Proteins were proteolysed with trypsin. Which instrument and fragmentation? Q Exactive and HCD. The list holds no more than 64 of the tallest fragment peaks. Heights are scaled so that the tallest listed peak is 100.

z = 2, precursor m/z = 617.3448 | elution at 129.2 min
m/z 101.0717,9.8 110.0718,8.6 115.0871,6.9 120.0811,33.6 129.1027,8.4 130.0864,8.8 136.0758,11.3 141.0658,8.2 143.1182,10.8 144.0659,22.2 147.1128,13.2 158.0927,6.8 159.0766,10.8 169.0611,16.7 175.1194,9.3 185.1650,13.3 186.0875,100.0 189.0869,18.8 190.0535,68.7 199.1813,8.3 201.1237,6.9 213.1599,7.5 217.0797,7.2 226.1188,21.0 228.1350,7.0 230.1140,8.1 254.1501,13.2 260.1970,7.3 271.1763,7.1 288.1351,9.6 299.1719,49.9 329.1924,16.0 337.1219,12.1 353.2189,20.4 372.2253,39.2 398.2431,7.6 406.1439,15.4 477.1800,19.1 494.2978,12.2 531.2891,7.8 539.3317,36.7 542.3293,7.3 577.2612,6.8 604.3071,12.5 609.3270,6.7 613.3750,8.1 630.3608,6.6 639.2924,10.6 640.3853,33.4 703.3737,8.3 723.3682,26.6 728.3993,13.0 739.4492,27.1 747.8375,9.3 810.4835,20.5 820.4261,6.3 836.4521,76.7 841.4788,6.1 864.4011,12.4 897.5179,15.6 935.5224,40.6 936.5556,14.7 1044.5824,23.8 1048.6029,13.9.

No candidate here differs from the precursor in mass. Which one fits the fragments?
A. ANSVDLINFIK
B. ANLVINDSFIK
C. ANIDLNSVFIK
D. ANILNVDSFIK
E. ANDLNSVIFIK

Candidate B: ANLVINDSFIK.

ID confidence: 99%
Annotated peaks: 147.1128 -> y1 +K, 260.1970 -> y2 +I, 494.2978 -> y4 +SF, 609.3270 -> y5 +D, 723.3682 -> y6 +N, 836.4521 -> y7 +I, 935.5224 -> y8 +V, 1048.6029 -> y9 +L, 186.0875 -> b2 +AN, 299.1719 -> b3 +L, 398.2431 -> b4 +V, 129.1027 -> y1-18, 130.0864 -> y1-17, 169.0611 -> b2-17, 158.0927 -> a2, 271.1763 -> a3, 120.0811 -> F immonium